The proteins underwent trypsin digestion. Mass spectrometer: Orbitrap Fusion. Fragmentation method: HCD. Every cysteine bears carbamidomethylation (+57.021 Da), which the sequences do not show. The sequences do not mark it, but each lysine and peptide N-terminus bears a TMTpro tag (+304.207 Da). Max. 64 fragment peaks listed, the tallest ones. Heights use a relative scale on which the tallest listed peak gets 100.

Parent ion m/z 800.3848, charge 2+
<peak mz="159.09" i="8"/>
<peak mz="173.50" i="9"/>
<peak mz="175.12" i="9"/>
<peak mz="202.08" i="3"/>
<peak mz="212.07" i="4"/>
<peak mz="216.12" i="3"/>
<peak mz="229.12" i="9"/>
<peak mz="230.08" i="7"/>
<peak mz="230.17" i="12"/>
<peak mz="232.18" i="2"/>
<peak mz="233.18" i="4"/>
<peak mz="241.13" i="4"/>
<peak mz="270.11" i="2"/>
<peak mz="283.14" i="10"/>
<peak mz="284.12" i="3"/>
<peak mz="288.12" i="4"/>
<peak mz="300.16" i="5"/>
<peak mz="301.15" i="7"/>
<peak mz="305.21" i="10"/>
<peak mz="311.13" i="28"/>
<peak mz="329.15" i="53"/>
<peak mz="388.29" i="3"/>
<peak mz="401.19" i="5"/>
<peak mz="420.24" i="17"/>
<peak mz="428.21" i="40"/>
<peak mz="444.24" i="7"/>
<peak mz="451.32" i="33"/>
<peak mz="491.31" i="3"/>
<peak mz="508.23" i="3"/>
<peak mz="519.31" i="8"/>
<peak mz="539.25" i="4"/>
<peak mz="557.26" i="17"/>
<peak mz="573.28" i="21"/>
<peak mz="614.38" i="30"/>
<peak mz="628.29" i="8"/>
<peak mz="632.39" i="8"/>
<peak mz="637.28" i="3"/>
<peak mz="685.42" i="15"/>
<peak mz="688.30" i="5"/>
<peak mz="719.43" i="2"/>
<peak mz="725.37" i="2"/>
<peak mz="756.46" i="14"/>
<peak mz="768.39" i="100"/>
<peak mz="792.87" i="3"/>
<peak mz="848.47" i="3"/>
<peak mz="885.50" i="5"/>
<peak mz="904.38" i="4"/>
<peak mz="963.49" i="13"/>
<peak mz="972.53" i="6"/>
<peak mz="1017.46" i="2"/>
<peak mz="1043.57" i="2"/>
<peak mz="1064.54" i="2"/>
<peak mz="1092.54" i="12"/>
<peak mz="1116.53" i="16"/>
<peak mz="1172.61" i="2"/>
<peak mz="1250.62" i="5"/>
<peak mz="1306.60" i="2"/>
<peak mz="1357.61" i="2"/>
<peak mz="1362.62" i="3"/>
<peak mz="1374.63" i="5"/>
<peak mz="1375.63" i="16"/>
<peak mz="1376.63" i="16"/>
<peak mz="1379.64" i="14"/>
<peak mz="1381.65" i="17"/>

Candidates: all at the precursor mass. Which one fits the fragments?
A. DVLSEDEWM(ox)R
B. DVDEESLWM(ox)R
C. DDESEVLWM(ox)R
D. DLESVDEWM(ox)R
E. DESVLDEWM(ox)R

Choice A (DVLSEDEWM(ox)R). Tally of matched b and y ions: 10 for A, 5 for B, 4 for C, 7 for D and 7 for E.

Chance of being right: 99%
Annotation: {"immonium W": 159.09, "y1": 175.12, "whole tag": 305.21, "b1": 420.24, "y3-CH4SO": 444.24, "a2": 491.31, "y3": 508.23, "b2": 519.31, "y4-CH4SO": 573.28, "b3-H2O": 614.38, "b3": 632.39, "y4": 637.28, "y5-CH4SO": 688.30, "b4": 719.43, "prec-CH4SO++": 768.39, "b5": 848.47, "y7-CH4SO": 904.38, "b6": 963.49, "y8-CH4SO": 1017.46, "a7": 1064.54, "b7": 1092.54, "y9-CH4SO": 1116.53}